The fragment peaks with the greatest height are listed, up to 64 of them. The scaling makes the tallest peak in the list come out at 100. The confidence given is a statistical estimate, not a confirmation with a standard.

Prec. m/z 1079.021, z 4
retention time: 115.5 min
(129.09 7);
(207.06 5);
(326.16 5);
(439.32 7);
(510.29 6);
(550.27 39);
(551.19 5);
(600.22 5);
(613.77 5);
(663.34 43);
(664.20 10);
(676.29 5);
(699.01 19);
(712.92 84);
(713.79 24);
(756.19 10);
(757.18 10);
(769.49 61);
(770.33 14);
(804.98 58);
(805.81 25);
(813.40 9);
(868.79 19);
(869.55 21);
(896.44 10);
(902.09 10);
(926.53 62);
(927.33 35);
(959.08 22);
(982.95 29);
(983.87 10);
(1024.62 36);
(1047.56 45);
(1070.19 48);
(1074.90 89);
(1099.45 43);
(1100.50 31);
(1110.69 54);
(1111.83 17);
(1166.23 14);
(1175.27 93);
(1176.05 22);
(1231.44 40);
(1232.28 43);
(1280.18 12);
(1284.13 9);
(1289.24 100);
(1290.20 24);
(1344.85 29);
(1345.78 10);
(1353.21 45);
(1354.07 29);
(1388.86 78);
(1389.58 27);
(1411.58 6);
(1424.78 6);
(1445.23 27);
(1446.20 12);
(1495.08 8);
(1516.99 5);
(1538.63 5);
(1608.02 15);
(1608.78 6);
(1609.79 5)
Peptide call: SFNNHRPMDPEVIAQDIEATMNSALNELQELERQSSAK (prob. 99%)
Modified residues: none; Molecular formula: C180H290N54O65S2; Monoisotopic mass: 4312.0488 Da; Order taken from the database: S1-N4, P7-D9, P10-E11, E18-A19, S23-E32, R33-A37
Assigned peaks: 129.09 is y1-18; 207.06 is a2; 550.27 is b9^2; 600.22 is b5; 663.34 is b11^2; 676.29 is y6; 712.92 is b12^2; 756.19 is b6; 769.49 is b13^2; 804.98 is b14^2 or y7; 868.79 is b15^2; 902.09 is y16^2; 926.53 is b16^2; 959.08 is y17^2; 982.95 is b17^2; 1024.62 is y18^2; 1047.56 is y9 or b18^2; 1074.90 is y19^2; 1099.45 is b9; 1100.50 is b9 M+1; 1110.69 is y20^2 or y30^3; 1166.23 is y21-18^2 or y21-17^2; 1175.27 is y10 or y21^2; 1231.44 is y22^2; 1280.18 is y23-18^2; 1284.13 is y34^3; 1289.24 is y23^2; 1353.21 is y24^2; 1388.86 is y25^2; 1389.58 is b37^3; 1445.23 is y26^2; 1495.08 is y27^2; 1608.02 is y29^2

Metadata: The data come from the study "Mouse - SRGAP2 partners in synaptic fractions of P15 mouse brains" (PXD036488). organism=Mus musculus. For digestion, trypsin was used. Run on Orbitrap Fusion, fragmented with HCD. Fragment tolerance: 0.5 m/z.